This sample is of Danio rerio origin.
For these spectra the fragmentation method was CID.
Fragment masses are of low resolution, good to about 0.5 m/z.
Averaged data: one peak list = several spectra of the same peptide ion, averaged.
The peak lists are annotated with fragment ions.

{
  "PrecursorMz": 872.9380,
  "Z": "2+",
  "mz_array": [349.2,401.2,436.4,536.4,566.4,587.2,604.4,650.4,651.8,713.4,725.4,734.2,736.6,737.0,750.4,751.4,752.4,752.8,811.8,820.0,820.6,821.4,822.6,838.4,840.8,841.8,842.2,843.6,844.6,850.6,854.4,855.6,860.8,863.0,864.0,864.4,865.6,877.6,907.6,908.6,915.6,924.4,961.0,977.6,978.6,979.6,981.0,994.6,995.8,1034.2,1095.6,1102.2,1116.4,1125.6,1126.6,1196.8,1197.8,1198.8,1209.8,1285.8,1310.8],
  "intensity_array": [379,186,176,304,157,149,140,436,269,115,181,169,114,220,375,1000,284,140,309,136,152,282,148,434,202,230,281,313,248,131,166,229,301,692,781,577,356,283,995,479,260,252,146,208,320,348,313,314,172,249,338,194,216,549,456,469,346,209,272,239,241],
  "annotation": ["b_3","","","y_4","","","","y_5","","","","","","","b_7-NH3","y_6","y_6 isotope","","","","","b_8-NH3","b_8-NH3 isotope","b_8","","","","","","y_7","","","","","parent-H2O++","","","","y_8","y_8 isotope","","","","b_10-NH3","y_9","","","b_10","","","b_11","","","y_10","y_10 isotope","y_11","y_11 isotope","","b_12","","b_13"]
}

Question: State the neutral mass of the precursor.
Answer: The m/z less the proton mass (1.00728), all multiplied by 2, is 1743.861 Da.

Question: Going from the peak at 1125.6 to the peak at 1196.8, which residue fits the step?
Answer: Gap: 71.2 | Match: alanine (A) | Residue mass: 71.0

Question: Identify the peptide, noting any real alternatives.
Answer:
1) YGQSLAFAGVTNTM[Oxidation]LR | firm

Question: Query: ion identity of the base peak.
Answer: At m/z 751.4 the ion is y_6, which denotes the last 6 residues (TNTMLR), charge 1+.

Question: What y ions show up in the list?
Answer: y4, y5, y6, y7, y8, y9, y10 and y11.

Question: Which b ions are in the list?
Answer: b3, b8, b10, b11, b12 and b13.